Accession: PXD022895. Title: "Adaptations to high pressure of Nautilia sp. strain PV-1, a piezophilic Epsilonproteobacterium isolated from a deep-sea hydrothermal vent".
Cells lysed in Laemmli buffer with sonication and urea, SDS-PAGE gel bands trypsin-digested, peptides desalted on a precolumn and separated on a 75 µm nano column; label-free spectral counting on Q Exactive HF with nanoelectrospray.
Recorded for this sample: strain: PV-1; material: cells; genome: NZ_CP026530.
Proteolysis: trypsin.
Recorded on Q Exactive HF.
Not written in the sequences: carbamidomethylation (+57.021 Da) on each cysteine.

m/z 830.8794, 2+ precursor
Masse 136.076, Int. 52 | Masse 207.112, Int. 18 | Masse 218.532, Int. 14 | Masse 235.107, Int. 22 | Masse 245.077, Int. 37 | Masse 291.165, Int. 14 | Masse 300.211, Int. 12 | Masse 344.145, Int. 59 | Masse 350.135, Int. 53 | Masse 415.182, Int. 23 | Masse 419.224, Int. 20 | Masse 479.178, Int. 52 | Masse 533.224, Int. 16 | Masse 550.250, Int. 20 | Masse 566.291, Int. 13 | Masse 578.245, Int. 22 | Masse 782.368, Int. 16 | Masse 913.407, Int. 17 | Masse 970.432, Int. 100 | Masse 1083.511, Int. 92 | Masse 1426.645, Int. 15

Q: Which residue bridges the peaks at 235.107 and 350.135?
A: The spacing of 115.028 matches aspartate (D), whose residue mass is 115.027.

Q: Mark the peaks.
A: 136.076 = Y immonium, 207.112 = a2, 235.107 = b2, 245.077 = int. DE, 291.165 = y3, 344.145 = int. DEV, 350.135 = b3, 415.182 = int. ADEV, 419.224 = y5, 479.178 = b4, 550.250 = a5, 566.291 = y6, 578.245 = b5, 782.368 = y8, 913.407 = y9, 970.432 = y10, 1083.511 = y11, 1426.645 = y14

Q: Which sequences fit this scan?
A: YADEVIGMN(+0.98)TFGASGK
Match probability: 0.95
Runners-up: none